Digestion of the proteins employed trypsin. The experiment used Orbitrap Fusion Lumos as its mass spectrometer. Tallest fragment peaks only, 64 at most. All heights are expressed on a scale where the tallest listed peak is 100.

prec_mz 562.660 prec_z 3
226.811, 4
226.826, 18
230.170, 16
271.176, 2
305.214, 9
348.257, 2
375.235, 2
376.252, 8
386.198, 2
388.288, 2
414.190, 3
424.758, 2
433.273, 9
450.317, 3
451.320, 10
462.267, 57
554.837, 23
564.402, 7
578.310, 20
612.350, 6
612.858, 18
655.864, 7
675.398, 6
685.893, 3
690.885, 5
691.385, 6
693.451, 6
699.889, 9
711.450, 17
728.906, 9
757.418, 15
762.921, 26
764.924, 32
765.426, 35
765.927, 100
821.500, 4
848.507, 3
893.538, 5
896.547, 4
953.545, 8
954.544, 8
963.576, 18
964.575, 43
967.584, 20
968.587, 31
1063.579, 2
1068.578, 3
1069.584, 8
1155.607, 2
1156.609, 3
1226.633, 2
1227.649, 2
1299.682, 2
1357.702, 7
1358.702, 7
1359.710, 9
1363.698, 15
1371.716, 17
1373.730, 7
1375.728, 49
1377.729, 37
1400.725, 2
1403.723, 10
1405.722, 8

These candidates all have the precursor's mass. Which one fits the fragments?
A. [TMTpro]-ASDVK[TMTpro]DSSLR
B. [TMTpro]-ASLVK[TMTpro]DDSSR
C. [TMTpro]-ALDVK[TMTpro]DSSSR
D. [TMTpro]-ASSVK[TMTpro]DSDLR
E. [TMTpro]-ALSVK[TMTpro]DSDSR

The peptide is [TMTpro]-ASDVK[TMTpro]DSSLR (A). Counting the matched b and y ions gives 9 for A, 3 for B, 2 for C, 4 for D and 2 for E.

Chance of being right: 99%
Labelled peaks: y3 (375.235), y4 (462.267), y7^2 (554.837), y8^2 (612.350), y9^2 (655.864), b1 (376.252), b3 (578.310), b6^2 (612.858), b8^2 (699.889), y2-NH3 (271.176), b8-H2O^2 (690.885), a1 (348.257), intact tag (305.214), b8-H2O^2 13C (691.385)